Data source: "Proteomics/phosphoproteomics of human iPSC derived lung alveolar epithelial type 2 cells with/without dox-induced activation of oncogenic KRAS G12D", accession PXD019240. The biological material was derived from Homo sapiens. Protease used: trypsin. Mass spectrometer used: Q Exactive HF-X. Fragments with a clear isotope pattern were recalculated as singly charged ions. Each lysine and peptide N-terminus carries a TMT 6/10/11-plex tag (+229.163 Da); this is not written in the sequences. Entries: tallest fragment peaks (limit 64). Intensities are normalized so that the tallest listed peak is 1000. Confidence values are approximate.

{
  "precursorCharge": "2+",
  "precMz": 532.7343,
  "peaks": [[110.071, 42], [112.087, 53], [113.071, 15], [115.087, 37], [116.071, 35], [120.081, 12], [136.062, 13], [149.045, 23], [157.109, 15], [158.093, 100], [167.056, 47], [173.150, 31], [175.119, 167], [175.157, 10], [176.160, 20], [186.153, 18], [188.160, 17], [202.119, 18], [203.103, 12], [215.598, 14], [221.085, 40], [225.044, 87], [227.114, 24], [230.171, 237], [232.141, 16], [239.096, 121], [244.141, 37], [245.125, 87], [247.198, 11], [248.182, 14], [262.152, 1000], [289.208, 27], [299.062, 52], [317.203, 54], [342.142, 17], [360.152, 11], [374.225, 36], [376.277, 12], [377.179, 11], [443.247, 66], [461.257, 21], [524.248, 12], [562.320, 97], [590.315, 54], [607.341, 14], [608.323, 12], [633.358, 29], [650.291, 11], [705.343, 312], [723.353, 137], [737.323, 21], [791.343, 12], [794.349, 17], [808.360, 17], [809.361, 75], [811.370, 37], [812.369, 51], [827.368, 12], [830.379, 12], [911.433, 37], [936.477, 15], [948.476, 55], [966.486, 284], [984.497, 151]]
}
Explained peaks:
262.152  y2
705.343  b5-H3PO4
230.171  whole tag
175.119  y1
158.093  y1-NH3
245.125  y2-NH3
443.247  b3-H3PO4
317.203  b1
590.315  b4-H3PO4
112.087  immonium R-NH3
244.141  y2-H2O
374.225  b2
289.208  a1
157.109  y1-H2O
120.081  immonium F
524.248  y4
377.179  y3
650.291  y6-H3PO4
360.152  y3-NH3
Assignment: SGS[+79.9663]FDSR
Match probability: 99%
Mods: phosphorylation on S3; Elemental formula: C38[13C]4H67N11[15N]O18P; Calculated monoisotopic mass: 1063.4538 Da; Mass error: +0.2 ppm; Bonds covered: 6 of 6; Protein: Zinc finger CCCH domain-containing protein 13 (ZC3H13, Q5T200); Position in protein: 1290-1296; Species: Homo sapiens; Neutral mass: 1063.454 Da; Residues whose order the peaks leave open: none